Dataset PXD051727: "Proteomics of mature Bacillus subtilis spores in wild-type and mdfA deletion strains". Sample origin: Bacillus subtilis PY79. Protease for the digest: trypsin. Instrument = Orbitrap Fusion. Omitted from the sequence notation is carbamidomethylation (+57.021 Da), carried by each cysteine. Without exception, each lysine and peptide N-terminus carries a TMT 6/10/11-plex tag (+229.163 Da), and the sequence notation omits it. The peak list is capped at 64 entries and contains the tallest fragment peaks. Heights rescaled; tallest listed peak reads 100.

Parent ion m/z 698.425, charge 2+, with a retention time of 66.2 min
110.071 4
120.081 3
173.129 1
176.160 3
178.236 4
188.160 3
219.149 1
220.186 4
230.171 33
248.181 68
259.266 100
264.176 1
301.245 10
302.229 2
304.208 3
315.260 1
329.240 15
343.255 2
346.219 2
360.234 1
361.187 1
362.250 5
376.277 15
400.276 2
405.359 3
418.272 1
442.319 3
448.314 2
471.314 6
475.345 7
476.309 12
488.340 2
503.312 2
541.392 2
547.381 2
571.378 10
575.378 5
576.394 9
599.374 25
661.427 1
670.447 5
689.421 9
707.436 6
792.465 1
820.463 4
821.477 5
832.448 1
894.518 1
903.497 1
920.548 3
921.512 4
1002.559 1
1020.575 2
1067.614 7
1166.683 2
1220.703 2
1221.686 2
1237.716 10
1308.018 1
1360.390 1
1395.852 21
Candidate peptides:
1. VFVNMTVK, probability 0.99
Modifications: only the fixed ones; Explained intensity: 39%; Bond coverage: 7 of 7; From protein: Signal peptidase I S (sipS, P28628); Organism: Bacillus subtilis; Neutral mass: 1394.835 Da; Residues whose order the peaks leave open: none
Fragment annotation: 376.28 is y1; 475.35 is y2; 576.39 is y3; 707.44 is y4; 821.48 is y5; 920.55 is y6; 1067.61 is y7; 329.24 is b1; 476.31 is b2; 575.38 is b3; 689.42 is b4; 820.46 is b5; 921.51 is b6; 1020.58 is b7; 903.50 is b6-H2O; 1002.56 is b7-H2O; 301.25 is a1; 448.31 is a2; 547.38 is a3; 661.43 is a4; 792.47 is a5; 1395.85 is precursor; 361.19 is internal FVN; 120.08 is immonium F; 230.17 is intact tag